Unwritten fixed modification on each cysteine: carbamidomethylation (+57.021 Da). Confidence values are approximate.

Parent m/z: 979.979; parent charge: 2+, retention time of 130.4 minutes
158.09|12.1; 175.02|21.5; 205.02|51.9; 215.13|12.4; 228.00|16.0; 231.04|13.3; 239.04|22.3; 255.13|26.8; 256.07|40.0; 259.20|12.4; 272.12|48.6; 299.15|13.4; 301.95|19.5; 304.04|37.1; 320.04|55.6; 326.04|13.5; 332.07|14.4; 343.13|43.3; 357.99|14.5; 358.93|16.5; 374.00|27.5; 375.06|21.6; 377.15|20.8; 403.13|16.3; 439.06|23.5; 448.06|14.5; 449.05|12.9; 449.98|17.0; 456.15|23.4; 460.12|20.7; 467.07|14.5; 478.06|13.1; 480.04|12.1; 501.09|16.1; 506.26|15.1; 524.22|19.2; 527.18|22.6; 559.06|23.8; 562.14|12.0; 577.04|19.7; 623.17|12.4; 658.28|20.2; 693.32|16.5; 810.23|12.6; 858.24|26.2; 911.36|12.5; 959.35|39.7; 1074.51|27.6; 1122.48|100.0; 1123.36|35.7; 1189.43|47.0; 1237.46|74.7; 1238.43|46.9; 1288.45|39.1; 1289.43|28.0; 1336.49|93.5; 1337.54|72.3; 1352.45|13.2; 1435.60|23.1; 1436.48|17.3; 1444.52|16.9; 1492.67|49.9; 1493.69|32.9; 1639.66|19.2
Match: M(ox)GDFGVVDYTSLMALAPR
Assignment confidence: very strong
PTMs: oxidation on M1; Chemical formula: C86H135N21O27S2; Calculated mass: 1957.9278 Da; Bond coverage: 15 of 17; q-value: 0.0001; Neutral mass: 1957.943 Da
Peak assignments: 175.02 -> y1, 272.12 -> y2, 343.13 -> y3, 456.15 -> y4, 527.18 -> y5, 658.28 -> y6, 858.24 -> y8, 959.35 -> y9, 1122.48 -> y10, 1237.46 -> y11, 1336.49 -> y12, 1435.60 -> y13, 1492.67 -> y14, 1639.66 -> y15, 205.02 -> b2, 320.04 -> b3, 467.07 -> b4, 524.22 -> b5, 623.17 -> b6, 158.09 -> y1-NH3, 255.13 -> y2-NH3, 326.04 -> y3-NH3, 301.95 -> b3-H2O, 439.06 -> a4 or y4-NH3, 1123.36 -> y10+i, 1238.43 -> y11+i, 1337.54 -> y12+i, 1436.48 -> y13+i, 1493.69 -> y14+i

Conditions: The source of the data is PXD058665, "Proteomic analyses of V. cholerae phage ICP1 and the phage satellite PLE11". The study's record names Vibrio cholerae O1 biovar El Tor str. N16961 and Vibrio phage ICP1_2006_E. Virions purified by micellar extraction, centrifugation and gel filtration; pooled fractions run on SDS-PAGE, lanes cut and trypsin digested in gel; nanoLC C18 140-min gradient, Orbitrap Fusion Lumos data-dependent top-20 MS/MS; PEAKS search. Sample conditions: strain: ICP1_2006_Dha_E deltaCRISPR deltacas2-3; material: purified ICP1 virions; genotype: PLE-negative host; treatment: infection with ICP1_2006_Dha_E deltaCRISPR deltacas2-3 at MOI 2.5. Proteolysis was carried out with trypsin. Spectra from Orbitrap Fusion Lumos, fragmentation method HCD. The fragment scans are low resolution (about ±0.5 m/z).